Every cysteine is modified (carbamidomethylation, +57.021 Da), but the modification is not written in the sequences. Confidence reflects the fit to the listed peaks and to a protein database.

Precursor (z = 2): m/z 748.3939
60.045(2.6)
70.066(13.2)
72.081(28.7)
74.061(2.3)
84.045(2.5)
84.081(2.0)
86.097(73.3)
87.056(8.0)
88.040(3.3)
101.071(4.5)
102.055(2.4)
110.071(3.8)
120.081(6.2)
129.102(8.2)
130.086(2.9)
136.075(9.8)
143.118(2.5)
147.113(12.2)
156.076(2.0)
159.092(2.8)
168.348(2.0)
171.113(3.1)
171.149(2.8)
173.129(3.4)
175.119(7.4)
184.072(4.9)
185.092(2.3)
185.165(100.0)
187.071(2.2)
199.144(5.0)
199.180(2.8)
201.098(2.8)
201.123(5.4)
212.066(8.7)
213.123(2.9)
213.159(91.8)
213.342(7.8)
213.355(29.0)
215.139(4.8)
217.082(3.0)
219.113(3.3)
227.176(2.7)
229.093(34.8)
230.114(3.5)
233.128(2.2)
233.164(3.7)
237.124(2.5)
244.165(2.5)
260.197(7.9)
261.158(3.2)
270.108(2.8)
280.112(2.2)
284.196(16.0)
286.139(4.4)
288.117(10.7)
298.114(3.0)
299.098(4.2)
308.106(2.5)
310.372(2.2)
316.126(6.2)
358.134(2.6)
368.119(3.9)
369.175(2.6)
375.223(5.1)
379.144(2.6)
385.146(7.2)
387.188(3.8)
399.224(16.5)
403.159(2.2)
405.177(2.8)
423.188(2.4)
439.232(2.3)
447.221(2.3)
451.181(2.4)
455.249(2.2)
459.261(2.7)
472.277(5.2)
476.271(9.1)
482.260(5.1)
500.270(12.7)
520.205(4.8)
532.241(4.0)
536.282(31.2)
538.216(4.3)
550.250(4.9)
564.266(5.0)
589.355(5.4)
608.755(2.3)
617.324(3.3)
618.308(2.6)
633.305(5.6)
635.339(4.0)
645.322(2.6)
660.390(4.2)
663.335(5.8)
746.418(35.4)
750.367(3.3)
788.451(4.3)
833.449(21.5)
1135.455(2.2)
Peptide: IVADTYSPLPTYR
Estimated confidence: firm
Elemental formula: C69H106N16O21
Mass error: +0.9 ppm
Intensity explained: 63%
Species: Cryptococcus neoformans
Precursor neutral mass: 1494.773 Da
Stretches of unproven order: I1-V2, P8-L9, T11-Y12
Marked peaks: 185.165 (a_2+), 213.159 (b_2+), 86.097 (imm(L/I)), 746.418 (y_6+), 536.282 (y_4+), 72.081 (imm(V)), 833.449 (y_7+), 399.224 (b_4+), 284.196 (b_3+), 70.066 (imm(P)), 500.270 (b_5+), 288.117 (ADT internal), 136.075 (imm(Y)), 175.119 (y_1+), 663.335 (b_6+), 633.305 (y_11-H2O++), 472.277 (a_5+), 482.260 (b_5-H2O+), 286.139 (VAD internal), 635.339 (a_6+), 387.188 (VADT internal), 88.040 (imm(D)), 750.367 (b_7+), 171.113 (VA internal), 217.082 (DT internal), 270.108 (ADT-H2O internal), 60.045 (imm(S)), 645.322 (b_6-H2O+), 143.118 (VA-CO internal), 451.181 (ADTY internal), 185.092 (SP internal), 439.232 (y_3+), 74.061 (imm(T)), 187.071 (AD internal)

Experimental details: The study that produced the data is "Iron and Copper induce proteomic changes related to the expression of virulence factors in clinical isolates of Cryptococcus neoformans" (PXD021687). The analysed material came from Cryptococcus neoformans VNI. Experimental condition: strain: clinical isolate 2807 (VNI); material: cytoplasmic protein extract of yeast cells; medium: minimal medium. The peptides result from digestion with trypsin. The instrument in this experiment was Q Exactive HF.